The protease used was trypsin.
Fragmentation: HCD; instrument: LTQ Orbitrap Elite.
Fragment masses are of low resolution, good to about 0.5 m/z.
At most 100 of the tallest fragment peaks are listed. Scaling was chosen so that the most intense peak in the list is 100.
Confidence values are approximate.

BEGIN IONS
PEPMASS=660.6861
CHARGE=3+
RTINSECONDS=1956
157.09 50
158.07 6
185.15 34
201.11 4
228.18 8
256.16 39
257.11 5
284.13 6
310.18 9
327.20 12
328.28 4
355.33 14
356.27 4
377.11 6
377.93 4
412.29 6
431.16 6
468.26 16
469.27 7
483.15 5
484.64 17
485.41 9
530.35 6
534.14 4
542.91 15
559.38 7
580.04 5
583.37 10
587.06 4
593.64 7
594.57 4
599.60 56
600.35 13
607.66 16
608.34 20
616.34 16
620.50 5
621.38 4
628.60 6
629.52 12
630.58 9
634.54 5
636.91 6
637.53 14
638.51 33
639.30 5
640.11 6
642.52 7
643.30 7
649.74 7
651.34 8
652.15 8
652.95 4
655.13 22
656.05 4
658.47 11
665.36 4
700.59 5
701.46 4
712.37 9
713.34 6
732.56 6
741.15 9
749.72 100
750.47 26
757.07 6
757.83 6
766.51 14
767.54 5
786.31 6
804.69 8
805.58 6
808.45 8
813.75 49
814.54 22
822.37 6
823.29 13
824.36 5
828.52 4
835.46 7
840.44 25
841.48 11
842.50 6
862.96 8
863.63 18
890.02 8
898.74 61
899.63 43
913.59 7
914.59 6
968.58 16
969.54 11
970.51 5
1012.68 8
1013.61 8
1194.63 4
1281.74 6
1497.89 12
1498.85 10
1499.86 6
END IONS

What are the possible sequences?
AIAVKPADFVKQEDGTYK
Probability correct: 99%

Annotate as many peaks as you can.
{"a_2": 157.09, "b_2": 185.15, "a_3": 228.18, "b_3": 256.16, "y_2": 310.18, "b_4": 355.33, "b_4 isotope": 356.27, "y_4": 468.26, "y_4 isotope": 469.27, "y_14+++": 542.91, "y_5": 583.37, "y_16+++": 599.60, "b_7-NH3": 634.54, "b_7": 651.34, "parent-H2O+++": 655.13, "y_11++": 665.36, "y_6": 712.37, "y_13++": 749.72, "b_14++": 757.07, "b_8": 766.51, "b_8 isotope": 767.54, "y_14-H2O++": 804.69, "y_14++": 813.75, "y_7-H2O": 822.37, "y_7": 840.44, "y_7 isotope": 841.48, "y_15++": 862.96, "y_16++": 898.74, "b_9": 913.59, "y_8": 968.58, "y_8 isotope": 969.54, "b_10": 1012.68, "y_13": 1497.89, "y_13 isotope": 1498.85}